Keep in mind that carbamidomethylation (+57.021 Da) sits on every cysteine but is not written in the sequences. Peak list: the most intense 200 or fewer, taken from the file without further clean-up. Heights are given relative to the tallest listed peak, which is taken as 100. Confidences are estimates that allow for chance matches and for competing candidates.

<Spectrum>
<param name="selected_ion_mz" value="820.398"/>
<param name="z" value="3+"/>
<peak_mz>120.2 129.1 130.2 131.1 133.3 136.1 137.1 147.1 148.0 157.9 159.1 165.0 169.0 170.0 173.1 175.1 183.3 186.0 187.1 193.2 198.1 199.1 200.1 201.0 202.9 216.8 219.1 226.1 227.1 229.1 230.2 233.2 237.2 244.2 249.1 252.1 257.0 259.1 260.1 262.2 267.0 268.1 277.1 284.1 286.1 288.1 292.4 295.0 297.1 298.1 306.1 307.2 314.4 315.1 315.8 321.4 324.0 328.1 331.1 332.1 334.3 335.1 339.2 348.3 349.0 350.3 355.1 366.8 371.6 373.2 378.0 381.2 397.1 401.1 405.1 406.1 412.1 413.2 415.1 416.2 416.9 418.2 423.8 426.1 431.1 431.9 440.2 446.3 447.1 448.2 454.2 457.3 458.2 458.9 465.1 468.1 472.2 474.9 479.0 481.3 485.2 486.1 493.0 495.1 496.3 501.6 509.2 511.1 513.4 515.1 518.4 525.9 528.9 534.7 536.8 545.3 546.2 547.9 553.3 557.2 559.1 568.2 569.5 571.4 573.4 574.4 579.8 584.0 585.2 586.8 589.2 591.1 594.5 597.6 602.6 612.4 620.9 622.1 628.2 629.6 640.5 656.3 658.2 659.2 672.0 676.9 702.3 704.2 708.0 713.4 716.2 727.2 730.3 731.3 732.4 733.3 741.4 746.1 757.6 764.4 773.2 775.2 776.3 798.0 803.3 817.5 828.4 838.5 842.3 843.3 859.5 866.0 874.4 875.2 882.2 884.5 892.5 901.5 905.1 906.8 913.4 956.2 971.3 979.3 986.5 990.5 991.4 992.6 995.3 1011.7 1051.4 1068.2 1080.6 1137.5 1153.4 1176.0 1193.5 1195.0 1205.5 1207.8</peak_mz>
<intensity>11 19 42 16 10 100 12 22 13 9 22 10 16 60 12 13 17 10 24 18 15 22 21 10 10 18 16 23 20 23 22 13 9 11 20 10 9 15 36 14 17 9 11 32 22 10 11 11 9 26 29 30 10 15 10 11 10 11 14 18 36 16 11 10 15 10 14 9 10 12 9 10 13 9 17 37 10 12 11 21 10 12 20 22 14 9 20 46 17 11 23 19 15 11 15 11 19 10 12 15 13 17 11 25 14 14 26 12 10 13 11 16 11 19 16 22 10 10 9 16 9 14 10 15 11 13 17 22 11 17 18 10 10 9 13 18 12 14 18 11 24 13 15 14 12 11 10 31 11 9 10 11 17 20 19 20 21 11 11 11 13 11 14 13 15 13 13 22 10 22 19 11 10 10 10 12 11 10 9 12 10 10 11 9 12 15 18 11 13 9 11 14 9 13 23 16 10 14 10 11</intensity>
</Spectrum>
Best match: TPVSMAASFEDGLYMQSVVDAIK
Conf.: firm
Calculated mass: 2458.1760 Da | Matched intensity: 14% | From protein: Glucose-fructose oxidoreductase domain-containing protein 2 (Gfod2, F7EU20) | Organism: Rattus norvegicus | Precursor neutral mass: 2458.172 Da | Residues whose order the peaks leave open: T1-P2, S4-A7, S8-G12, S17-V18
Matched peaks:
136.1 immonium Y
147.1 y1
199.1 b2
260.1 y2
298.1 b3
331.1 y3
446.3 y4
447.1 y4 13C
545.3 y5
546.2 y5 13C
658.2 b7
731.3 y7
859.5 y8
874.4 b9-H2O
901.5 y16^2
990.5 y9
1153.4 y10
1193.5 b12

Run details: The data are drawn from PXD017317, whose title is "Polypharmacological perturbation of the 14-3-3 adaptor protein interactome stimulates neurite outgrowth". Organism(s): Rattus norvegicus. The sample: material: cortical neuron lysate; time: 7 days in vitro; extract: GST-14-3-3 epsilon pull-down. Proteolysis: trypsin. Data acquired on Orbitrap Fusion. Fragment m/z values are accurate only to about 0.5.